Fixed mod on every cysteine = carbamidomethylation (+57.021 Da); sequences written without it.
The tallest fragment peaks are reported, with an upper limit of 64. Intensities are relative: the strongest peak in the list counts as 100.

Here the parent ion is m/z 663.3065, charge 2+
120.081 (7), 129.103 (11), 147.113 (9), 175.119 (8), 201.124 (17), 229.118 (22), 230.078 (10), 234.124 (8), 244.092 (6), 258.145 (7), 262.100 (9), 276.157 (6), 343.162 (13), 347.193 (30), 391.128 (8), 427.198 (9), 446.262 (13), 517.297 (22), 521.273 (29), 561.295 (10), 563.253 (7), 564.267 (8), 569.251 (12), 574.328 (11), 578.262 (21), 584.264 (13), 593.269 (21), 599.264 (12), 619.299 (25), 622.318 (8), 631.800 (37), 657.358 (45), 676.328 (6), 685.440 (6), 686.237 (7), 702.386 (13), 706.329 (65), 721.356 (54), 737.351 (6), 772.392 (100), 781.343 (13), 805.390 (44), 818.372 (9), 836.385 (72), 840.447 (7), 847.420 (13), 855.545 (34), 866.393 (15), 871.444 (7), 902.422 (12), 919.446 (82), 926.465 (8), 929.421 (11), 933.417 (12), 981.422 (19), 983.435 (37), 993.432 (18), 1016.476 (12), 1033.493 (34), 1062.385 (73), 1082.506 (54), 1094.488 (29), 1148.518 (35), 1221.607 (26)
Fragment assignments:
120.081: imm. F
129.103: y(1)-H2O
147.113: y(1)
201.124: a(2)
229.118: b(2)
258.145: y(2)-H2O
276.157: y(2)
343.162: b(3)
347.193: y(3)
391.128: DGM[Oxidation]A internal
446.262: y(4)
517.297: y(5)
657.358: y(7)-CH4SO
721.356: y(7)
818.372: y(8)-H2O
836.385: y(8)
1033.493: y(10)-CH4SO
1148.518: y(11)-CH4SO
Best candidate: LDNFDGM[Oxidation]AVAEK
Assignment confidence: 0.99
Close rivals: none close
Modified residues: oxidation on M7 | Elemental formula: C56H88N14O21S | Error: +1.2 ppm | Share of listed intensity explained: 29% | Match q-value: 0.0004 | Protein match: Clathrin heavy chain (PPAR00522_LOCUS12783, A0A7S0V4E8) | Neutral mass: 1324.598 Da | Order taken from the database: L1-D2, G6-M7

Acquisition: Biological source: Polytomella sp. SAG 198.80. Proteins were cut into peptides with trypsin. The experiment used Q Exactive HF as its mass spectrometer.